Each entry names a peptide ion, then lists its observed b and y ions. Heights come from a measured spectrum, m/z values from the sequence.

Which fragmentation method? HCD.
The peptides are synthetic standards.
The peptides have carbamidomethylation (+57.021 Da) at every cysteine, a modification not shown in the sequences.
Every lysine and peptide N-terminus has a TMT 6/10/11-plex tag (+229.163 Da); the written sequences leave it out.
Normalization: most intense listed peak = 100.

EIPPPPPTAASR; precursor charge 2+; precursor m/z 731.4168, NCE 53
175.119 11 y1
262.151 3 y2
301.666 4 y6(2+)
333.188 3 y3
350.193 6 y7(2+)
359.213 100 b1
404.225 5 y4
472.297 43 b2
505.273 3 y5
569.350 3 b3
602.326 10 y6
699.378 11 y7
796.431 9 y8
893.484 4 y9
990.537 3 y10

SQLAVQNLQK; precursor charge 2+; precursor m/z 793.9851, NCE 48
317.202 76 b1
376.276 28 y1
445.261 100 b2
504.334 11 y2
558.345 54 b3
617.418 4 y3
629.382 44 b4
728.450 10 b5
731.461 3 y4
856.509 4 b6
859.520 1 y5
970.552 2 b7

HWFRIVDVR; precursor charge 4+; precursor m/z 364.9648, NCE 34
175.119 16 y1
184.118 15 b1(2+)
274.187 100 y2
277.158 3 b2(2+)
286.164 5 b4(3+)
367.229 32 b1
379.238 2 y6(2+)
389.214 9 y3
395.224 3 b7(3+)
428.743 10 b4(2+)
452.772 17 y7(2+)
485.285 3 b5(2+)
488.283 2 y4
545.811 5 y8(2+)
553.308 2 b2
592.332 2 b7(2+)
601.367 3 y5

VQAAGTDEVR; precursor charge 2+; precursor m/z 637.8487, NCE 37
175.119 59 y1
274.187 100 y2
329.239 49 b1
403.230 61 y3
457.297 33 b2
518.257 3 y4
528.334 26 b3
599.371 28 b4
619.305 3 y5
656.393 16 b5
676.326 9 y6
747.363 17 y7
757.441 13 b6
818.400 24 y8
872.468 70 b7
946.459 45 y9
1001.510 67 b8
1100.578 14 b9

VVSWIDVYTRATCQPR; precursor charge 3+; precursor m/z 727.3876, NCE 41
175.119 21 y1
272.172 23 y2
329.239 37 b1
400.230 4 y3
428.307 28 b2
515.339 48 b3
560.261 7 y4
576.783 7 y9(2+)
626.317 100 y10(2+)
661.309 20 y5
683.830 5 y11(2+)
701.418 50 b4
724.909 5 b10(2+)
732.346 35 y6
810.951 5 b12(2+)
814.502 10 b5
833.412 10 y13(2+)
876.928 19 y14(2+)
926.462 22 y15(2+)
929.529 81 b6
1003.522 8 b15(2+)
1028.598 12 b7

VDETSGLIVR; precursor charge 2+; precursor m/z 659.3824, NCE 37
175.119 98 y1
274.187 11 y2
329.239 26 b1
387.271 6 y3
444.266 53 b2
500.355 2 y4
557.377 7 y5
573.308 21 b3
644.409 14 y6
674.356 12 b4
745.457 30 y7
761.388 10 b5
818.409 94 b6
874.499 66 y8
931.493 100 b7
989.526 50 y9
1044.578 39 b8
1143.646 21 b9